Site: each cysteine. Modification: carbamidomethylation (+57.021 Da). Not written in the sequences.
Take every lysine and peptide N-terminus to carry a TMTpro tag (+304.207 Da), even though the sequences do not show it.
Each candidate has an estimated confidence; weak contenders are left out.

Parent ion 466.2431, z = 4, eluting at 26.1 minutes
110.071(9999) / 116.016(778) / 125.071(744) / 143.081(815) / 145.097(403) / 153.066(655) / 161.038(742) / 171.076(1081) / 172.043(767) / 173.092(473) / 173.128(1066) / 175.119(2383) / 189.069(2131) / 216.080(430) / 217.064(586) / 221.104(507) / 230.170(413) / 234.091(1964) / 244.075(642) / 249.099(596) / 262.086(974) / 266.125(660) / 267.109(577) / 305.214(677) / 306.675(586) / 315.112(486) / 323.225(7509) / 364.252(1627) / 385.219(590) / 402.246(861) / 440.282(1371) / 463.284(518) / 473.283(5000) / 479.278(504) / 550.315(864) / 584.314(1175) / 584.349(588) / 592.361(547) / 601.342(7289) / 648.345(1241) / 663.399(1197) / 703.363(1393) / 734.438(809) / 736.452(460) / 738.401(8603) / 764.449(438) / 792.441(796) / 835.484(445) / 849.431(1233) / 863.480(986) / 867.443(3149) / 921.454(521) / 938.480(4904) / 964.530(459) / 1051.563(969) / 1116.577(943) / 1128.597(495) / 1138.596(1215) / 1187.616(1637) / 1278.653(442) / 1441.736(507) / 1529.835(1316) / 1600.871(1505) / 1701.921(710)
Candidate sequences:
  CTASSLAEHQANLR: 0.99
Chemical formula: C70[13C]7H129N23[15N]2O26S
Monoisotopic mass: 1860.9437 Da
Protein match: Ras/Rap GTPase-activating protein SynGAP (Syngap1, Q9QUH6)
Residues: 531-544
Organism: Rattus norvegicus
Observed mass: 1860.943 Da
Fragment ions: H immonium 110.071 | internal TA-CO 145.097 | internal TA 173.092 | y1 175.119 | internal EH-H2O 249.099 | internal HQ 266.125 | internal EH 267.109 | whole tag 305.214 | y3-NH3 385.219 | y3 402.246 | y4 473.283 | y5-NH3 584.314 | y5 601.342 | y6 738.401 | y7-H2O 849.431 | y7 867.443 | y8-NH3 921.454 | y8 938.480 | y9 1051.563 | y10 1138.596 | y12-H2O 1278.653

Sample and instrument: Sample from Rattus norvegicus. The sample: material: hippocampus; time: young adult (8 weeks old at start); tmt mix: ethanol gavage and water gavage rats; fraction: 19. Cleavage enzyme: trypsin. The instrument in this experiment was Q Exactive HF.